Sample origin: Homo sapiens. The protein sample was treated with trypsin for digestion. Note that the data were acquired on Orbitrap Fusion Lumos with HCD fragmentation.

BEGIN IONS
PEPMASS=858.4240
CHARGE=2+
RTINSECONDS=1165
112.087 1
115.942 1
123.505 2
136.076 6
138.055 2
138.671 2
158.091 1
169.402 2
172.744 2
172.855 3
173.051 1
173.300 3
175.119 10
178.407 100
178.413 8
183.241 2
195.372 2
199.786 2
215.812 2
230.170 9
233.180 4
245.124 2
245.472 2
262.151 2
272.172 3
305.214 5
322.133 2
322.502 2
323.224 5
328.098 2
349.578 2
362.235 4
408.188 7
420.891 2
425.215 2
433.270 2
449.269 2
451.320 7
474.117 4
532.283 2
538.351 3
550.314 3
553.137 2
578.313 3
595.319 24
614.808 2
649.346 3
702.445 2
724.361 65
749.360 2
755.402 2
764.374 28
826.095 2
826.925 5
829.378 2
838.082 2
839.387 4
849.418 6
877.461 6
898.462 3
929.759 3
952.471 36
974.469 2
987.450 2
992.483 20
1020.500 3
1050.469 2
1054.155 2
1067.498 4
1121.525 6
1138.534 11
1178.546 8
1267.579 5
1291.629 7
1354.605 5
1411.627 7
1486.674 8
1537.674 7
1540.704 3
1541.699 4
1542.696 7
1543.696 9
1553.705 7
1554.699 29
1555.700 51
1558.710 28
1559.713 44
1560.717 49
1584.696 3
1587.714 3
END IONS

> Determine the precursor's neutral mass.
A neutral mass of 1714.833 Da follows from (m/z − 1.00728) × 2.

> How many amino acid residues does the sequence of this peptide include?
Number of residues: 13.

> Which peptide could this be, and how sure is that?
[+304.2071]-GSEADIDEGLYSR (0.99)

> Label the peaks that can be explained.
175.119: y1; 262.151: y2; 425.215: y3; 595.319: y5; 724.361: y6; 839.387: y7; 952.471: y8; 1067.498: y9; 1138.534: y10; 1267.579: y11; 1354.605: y12; 362.235: b1; 449.269: b2; 578.313: b3; 649.346: b4; 764.374: b5; 877.461: b6; 992.483: b7; 1121.525: b8; 1178.546: b9; 1291.629: b10; 158.091: y1-17; 245.124: y2-17; 408.188: y3-17; 1050.469: y9-17; 974.469: b7-18; 550.314: a3; 849.418: precursor-18^2; 112.087: imm. R-17; 136.076: imm. Y; 305.214: whole tag

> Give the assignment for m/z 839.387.
mz=839.387; ion=y7; description=the last 7 residues (DEGLYSR), charge 1+

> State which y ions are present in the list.
y1, y2, y3, y5, y6, y7, y8, y9, y10, y11 and y12.

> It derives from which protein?
Ubiquitin-like modifier-activating enzyme 1 (UBA1, P22314), residues 45 to 57.

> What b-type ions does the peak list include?
b1, b2, b3, b4, b5, b6, b7, b8, b9 and b10.